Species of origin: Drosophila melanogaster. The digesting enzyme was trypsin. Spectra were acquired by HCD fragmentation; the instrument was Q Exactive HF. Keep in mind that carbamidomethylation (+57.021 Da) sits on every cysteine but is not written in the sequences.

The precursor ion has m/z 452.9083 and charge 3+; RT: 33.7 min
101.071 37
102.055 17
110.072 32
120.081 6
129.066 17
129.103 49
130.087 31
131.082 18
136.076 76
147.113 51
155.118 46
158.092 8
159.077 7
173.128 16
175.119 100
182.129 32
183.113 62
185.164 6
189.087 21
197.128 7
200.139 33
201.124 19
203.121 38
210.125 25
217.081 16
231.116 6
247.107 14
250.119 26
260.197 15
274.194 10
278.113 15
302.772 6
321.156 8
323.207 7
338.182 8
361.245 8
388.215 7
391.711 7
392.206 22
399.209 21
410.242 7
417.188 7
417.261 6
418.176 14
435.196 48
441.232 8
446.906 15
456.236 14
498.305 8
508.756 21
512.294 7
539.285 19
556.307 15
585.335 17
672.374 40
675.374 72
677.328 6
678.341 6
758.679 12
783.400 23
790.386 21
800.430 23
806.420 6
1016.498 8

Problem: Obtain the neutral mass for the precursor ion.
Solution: By the relation M = (m/z − 1.00728) × 3, M is 1355.703 Da.

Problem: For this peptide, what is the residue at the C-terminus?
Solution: The residue is lysine (K).

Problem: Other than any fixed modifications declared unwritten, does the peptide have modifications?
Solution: None to report.

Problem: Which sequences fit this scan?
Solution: QVLSEQSSHTLK
Confidence in the match: 99%

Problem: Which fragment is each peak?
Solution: a1 at 101.071, imm(E) at 102.055, imm(H) at 110.072, y1-18 at 129.103, y1-17 at 130.087, y1 at 147.113, a2 at 200.139, b2-18 at 210.125, y2 at 260.197, b3-18 at 323.207, y3 at 361.245, y7-18^2 at 391.711, y7-17^2 at 392.206, b4-18 at 410.242, precursor-18^3 at 446.906, y8-18^2 at 456.236, y4 at 498.305, y9^2 at 508.756, b5-18 at 539.285, y5 at 585.335, y6 at 672.374, y7-17 at 783.400, y7 at 800.430, y9 at 1016.498

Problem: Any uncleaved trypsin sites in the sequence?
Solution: None present.

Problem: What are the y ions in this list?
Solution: y1, y2, y3, y4, y5, y6, y7 and y9.

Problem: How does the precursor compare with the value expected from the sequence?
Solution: By calculation the m/z is 452.9088, which means an error of -1.0 ppm.

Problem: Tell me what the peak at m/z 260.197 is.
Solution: It is y2 at m/z 260.197: the last 2 residues (LK), charge 1+.